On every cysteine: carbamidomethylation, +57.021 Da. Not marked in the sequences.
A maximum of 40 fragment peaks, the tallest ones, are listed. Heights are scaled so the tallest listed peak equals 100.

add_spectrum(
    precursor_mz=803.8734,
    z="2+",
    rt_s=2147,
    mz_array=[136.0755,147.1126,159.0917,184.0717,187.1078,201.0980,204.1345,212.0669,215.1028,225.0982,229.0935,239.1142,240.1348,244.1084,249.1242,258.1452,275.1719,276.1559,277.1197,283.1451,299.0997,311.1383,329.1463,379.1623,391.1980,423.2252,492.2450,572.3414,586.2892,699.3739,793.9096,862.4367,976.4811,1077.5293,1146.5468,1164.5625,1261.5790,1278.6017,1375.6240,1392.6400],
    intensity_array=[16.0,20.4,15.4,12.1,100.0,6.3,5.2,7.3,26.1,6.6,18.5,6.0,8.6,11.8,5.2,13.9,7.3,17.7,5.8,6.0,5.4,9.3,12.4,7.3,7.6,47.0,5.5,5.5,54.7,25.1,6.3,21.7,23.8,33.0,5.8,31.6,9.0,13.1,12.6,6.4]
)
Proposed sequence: DVNNSTNYLYFEK
Certainty: 99%
Calculated mass: 1605.7311 Da
Mass error: +0.7 ppm
Share of listed intensity explained: 84%
Bond coverage: 11 of 12
Protein: Hypothetical lipoprotein (Fjoh_0159, A5FNM6)
Position in protein: 327-339
Species: Flavobacterium johnsoniae
Residues whose order the peaks leave open: D1-V2
Marked peaks: 136.08 (immonium Y), 147.11 (y(1)), 187.11 (a(2)), 201.10 (internal NN-CO), 215.10 (b(2)), 229.09 (internal NN), 249.12 (internal FE-CO), 258.15 (y(2)-H2O), 276.16 (y(2)), 277.12 (internal FE), 311.14 (b(3)-H2O), 329.15 (b(3)), 379.16 (internal TNY), 391.20 (internal NYL), 423.23 (y(3)), 492.25 (internal TNYL), 586.29 (y(4)), 699.37 (y(5)), 862.44 (y(6)), 976.48 (y(7)), 1077.53 (y(8)), 1146.55 (y(9)-H2O), 1164.56 (y(9)), 1261.58 (y(10)-NH3), 1278.60 (y(10)), 1375.62 (y(11)-NH3), 1392.64 (y(11))

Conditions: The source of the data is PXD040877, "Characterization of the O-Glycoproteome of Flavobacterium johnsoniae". Species of origin: Flavobacterium johnsoniae UW101. Sample conditions: strain: UW101; extract: SDS-PAGE gel bands, trypsin digest. Digestion was done with trypsin. The mass spectrometer was Orbitrap Fusion Lumos.